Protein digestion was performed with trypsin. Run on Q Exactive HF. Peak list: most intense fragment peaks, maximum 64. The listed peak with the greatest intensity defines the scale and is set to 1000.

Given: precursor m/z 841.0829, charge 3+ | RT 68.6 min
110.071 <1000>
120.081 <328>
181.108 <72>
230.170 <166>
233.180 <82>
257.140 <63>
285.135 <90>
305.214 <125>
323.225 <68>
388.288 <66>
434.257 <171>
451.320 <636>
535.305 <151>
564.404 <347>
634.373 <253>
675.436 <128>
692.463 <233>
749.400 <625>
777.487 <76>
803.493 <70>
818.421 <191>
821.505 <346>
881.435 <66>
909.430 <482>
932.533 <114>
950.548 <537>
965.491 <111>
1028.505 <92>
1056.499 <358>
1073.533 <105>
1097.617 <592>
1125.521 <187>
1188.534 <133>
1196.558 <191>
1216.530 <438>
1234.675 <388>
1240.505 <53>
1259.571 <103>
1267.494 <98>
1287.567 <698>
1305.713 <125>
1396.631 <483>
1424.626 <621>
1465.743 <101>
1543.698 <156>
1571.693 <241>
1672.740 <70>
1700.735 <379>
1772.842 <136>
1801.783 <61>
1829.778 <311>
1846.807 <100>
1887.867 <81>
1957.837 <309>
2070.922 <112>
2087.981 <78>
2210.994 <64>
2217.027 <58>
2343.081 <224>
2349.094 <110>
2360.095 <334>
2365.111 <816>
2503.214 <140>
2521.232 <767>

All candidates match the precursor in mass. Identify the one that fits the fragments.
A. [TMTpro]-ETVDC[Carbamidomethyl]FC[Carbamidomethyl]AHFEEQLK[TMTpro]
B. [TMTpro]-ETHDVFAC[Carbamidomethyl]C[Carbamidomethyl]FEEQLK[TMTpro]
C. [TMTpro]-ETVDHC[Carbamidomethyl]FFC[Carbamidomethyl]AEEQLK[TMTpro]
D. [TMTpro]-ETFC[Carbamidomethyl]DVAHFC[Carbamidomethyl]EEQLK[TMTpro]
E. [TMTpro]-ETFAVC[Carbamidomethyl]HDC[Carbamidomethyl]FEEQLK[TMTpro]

The answer is A. Matching b and y ions: 26 for A, 15 for B, 17 for C, 15 for D and 15 for E.

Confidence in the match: 99%
Explained peaks:
- 110.071: imm(H)
- 2521.232: precursor
- 1287.567: b8
- 451.320: y1
- 749.400: b4
- 1424.626: b9
- 1097.617: y6
- 950.548: y5
- 1396.631: a9
- 909.430: b5
- 1216.530: b7
- 1234.675: y7
- 1700.735: b11
- 1056.499: b6
- 564.404: y2
- 821.505: y4
- 120.081: imm(F)
- 1829.778: b12
- 1957.837: b13
- 634.373: b3
- 1571.693: b10
- 692.463: y3
- 434.257: b1
- 1543.698: a10
- 535.305: b2
- 1772.842: y11
- 1188.534: a7
- 675.436: y3-NH3
- 305.214: tag ion
- 1305.713: y8
- 932.533: y5-H2O
- 2070.922: b14
- 1259.571: a8
- 1465.743: y9
- 1028.505: a6
- 285.135: int(HF)
- 1887.867: y12
- 2087.981: y14
- 803.493: y4-H2O
- 1672.740: a11
- 881.435: a5
- 257.140: int(HF-CO)
- 1801.783: a12